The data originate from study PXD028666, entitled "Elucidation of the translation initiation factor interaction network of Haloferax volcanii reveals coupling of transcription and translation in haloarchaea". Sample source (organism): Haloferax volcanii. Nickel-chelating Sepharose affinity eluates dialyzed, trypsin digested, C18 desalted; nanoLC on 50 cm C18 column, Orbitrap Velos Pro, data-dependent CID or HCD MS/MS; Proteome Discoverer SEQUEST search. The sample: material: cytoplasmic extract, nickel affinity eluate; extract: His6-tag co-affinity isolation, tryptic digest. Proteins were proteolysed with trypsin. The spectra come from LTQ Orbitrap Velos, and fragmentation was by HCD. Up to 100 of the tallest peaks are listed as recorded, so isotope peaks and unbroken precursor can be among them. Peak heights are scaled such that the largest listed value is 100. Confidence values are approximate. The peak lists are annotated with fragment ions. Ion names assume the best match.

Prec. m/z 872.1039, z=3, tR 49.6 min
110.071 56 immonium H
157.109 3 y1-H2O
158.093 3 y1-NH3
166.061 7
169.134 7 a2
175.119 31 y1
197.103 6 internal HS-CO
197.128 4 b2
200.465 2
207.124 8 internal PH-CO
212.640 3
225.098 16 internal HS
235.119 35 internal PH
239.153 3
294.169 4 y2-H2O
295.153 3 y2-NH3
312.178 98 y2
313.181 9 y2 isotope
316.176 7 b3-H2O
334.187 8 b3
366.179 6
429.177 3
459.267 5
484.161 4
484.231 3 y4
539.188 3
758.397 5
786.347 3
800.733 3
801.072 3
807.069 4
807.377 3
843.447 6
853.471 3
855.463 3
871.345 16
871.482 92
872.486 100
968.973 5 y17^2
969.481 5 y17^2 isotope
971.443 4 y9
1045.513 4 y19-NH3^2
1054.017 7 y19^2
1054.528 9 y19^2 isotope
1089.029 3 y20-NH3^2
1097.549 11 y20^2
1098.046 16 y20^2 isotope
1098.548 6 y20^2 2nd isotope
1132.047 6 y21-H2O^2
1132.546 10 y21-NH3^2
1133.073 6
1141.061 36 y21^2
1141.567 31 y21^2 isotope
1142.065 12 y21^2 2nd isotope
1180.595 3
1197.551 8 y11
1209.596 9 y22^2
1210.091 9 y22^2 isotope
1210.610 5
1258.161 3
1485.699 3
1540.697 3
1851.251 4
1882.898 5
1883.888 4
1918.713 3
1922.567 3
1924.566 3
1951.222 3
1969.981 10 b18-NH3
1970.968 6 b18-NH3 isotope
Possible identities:
* VPHSSGLLNEQVRPETELGSGDHR (0.90)
Chemical formula: C109H176N36O39 | Calculated monoisotopic mass: 2613.2895 Da | Precursor mass error: +0.1 ppm | Share of listed intensity explained: 61% | Backbone bonds with an ion: 10 of 23 | Neutral mass: 2613.290 Da